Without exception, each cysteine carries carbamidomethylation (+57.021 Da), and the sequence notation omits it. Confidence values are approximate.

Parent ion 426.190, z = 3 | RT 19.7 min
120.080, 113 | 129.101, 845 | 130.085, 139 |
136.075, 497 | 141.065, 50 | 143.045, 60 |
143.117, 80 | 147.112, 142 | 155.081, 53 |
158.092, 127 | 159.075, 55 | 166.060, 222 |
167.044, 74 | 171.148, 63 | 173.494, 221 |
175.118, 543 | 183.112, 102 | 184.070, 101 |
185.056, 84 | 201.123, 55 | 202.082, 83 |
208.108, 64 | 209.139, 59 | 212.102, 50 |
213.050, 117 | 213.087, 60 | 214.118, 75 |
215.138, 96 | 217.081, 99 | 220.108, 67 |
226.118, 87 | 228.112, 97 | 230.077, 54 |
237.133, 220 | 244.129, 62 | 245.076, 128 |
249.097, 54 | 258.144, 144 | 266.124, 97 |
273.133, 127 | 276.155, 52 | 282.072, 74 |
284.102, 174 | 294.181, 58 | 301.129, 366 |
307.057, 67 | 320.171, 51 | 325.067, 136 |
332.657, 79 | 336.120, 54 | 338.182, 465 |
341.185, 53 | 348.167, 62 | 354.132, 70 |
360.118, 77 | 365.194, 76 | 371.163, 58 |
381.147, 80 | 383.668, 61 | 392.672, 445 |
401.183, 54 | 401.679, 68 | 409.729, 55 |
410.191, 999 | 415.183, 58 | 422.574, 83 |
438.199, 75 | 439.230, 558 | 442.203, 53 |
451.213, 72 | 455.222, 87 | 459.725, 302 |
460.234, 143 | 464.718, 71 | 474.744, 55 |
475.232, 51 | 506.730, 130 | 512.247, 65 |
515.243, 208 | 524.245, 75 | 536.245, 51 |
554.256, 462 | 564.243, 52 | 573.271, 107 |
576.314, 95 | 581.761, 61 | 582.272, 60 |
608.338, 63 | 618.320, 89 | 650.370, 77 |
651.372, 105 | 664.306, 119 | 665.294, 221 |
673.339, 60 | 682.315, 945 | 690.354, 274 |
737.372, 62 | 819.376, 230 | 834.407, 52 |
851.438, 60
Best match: NDEVHQDTYR (0.99)
PTMs: none
Chemical formula: C52H77N17O21
Cleavages seen: 9 of 9
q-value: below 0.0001
Source protein: TBC1 domain family member 22A (Tbc1d22a, Q8R5A6)
Measured neutral mass: 1275.548 Da
Peak labels: y1 at 175.118, y2 at 338.182, y3 at 439.230, y4 at 554.256, y5 at 682.315, y6 at 819.376, y6 2+ at 410.191, y7 2+ at 459.725, y8 2+ at 524.245, y9 2+ at 581.761, b2 at 230.077, y1-NH3 at 158.092, y2-H2O at 320.171, y4-H2O at 536.245, y5-H2O at 664.306, y5-NH3 at 665.294, y5-H2O 2+ at 332.657, y6-H2O 2+ at 401.183, y6-NH3 2+ at 401.679, y7-NH3 2+ at 451.213, y8-H2O 2+ at 515.243, b2-NH3 at 213.050, a2 at 202.082, int VH-CO at 209.139, int DT at 217.081, int VH at 237.133, int DE at 245.076, int HQ at 266.124, int VHQ at 365.194, immonium Y at 136.075

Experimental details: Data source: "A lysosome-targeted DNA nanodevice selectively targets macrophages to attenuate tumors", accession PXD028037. Material from Mus musculus was analysed. The digestion used trypsin. The measurements used Orbitrap Fusion Lumos as the mass spectrometer and HCD for fragmentation.